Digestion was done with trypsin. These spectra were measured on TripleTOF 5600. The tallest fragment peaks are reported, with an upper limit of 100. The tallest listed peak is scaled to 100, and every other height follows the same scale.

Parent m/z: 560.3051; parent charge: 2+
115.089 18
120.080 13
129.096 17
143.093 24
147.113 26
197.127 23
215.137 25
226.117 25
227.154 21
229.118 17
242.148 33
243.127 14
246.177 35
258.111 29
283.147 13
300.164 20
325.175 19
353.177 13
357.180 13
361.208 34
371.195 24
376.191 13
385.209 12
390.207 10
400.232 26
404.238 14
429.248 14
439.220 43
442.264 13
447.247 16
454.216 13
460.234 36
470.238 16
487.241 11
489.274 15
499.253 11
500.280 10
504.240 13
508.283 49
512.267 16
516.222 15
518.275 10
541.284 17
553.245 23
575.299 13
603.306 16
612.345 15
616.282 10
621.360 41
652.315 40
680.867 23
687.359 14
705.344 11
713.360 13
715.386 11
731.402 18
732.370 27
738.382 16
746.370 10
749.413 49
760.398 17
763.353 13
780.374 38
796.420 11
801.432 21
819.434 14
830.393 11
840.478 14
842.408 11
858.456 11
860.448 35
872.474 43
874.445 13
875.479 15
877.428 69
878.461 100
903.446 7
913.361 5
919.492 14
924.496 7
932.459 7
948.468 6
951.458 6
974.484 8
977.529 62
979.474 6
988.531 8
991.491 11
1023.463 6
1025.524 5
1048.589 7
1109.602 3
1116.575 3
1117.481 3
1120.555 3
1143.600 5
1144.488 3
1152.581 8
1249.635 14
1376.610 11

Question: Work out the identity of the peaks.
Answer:
ion	m/z
y(1)	147.11
y(2)	246.18
y(3)	361.21
y(4)	508.28
y(5)	621.36
y(6)	749.41
y(7)	878.46
y(8)	977.53
y(8)++	489.27
b(3)	242.15
b(4)	371.20
b(5)	499.25
b(6)	612.35
b(8)	874.45
y(6)-H2O	731.40
y(7)-H2O	860.45
b(4)-H2O	353.18
internal VEQ	357.18
Imm-F	120.08

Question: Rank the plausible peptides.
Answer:
- AAVEQLFDVK - 99%